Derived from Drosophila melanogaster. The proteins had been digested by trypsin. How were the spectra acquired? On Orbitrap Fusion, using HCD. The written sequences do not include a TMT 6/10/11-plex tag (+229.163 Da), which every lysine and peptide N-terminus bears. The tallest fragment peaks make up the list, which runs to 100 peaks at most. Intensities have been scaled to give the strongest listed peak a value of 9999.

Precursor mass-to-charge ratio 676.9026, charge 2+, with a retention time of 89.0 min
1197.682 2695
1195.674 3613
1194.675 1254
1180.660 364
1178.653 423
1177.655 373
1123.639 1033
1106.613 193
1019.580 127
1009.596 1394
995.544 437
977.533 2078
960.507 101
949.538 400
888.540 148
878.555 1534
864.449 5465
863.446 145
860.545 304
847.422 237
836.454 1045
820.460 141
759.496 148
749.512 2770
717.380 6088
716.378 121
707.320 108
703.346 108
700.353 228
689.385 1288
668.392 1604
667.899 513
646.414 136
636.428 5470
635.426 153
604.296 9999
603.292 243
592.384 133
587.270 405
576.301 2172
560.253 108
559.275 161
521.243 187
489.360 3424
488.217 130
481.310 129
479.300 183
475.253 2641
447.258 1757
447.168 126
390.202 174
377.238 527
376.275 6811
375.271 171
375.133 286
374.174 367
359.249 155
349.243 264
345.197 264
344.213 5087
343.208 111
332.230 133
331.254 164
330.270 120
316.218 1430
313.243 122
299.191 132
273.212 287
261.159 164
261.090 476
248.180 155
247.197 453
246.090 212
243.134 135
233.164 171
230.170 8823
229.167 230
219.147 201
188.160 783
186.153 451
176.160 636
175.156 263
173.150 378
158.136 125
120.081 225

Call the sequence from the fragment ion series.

The precursor m/z of 676.9026 at charge 2+ translates to a neutral mass of 1351.791 Da.

y ions: C-terminus first, starting mass water plus a proton (19.018):
y1 376.275: +357.257 = K(+229.16)
y2 489.360: +113.085 = L/I
y3 636.428: +147.068 = F
y4 749.512: +113.084 = L/I
y5 878.555: +129.043 = E
y6 1009.596: +131.041 = M
From the last y ion to the whole peptide (MH+): 343.20 = N with the terminal +229.16

Start at 1.007 (a proton) and follow the b series from the N-terminus:
b1 344.213: +343.206 = N with the terminal +229.16
b2 475.253: +131.040 = M
b3 604.296: +129.043 = E
b4 717.380: +113.084 = L/I
b5 864.449: +147.069 = F
b6 977.533: +113.084 = L/I
What is left from the last b ion to MH+ less water: 357.25 = K(+229.16)

With a calculated mass of 1351.794 Da, NMEIFIK is the matched peptide. The masses do not tell L from I, so that choice is not read from the ladders.

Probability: 0.99
Annotation:
Imm-F: 120.081
tag ion: 230.170
int. IF-28: 233.164
int. EI: 243.134
int. ME: 261.090
int. IF: 261.159
a1: 316.218
b1: 344.213
y1-17: 359.249
int. MEI: 374.174
y1: 376.275
int. EIF: 390.202
a2: 447.258
b2: 475.253
y2: 489.360
int. MEIF: 521.243
a3: 576.301
b3-17: 587.270
b3: 604.296
y3: 636.428
precursor-18(2+): 667.899
precursor-17(2+): 668.392
a4: 689.385
b4-17: 700.353
b4: 717.380
y4: 749.512
a5: 836.454
b5-17: 847.422
y5-18: 860.545
b5: 864.449
y5: 878.555
a6: 949.538
b6-17: 960.507
b6: 977.533
y6: 1009.596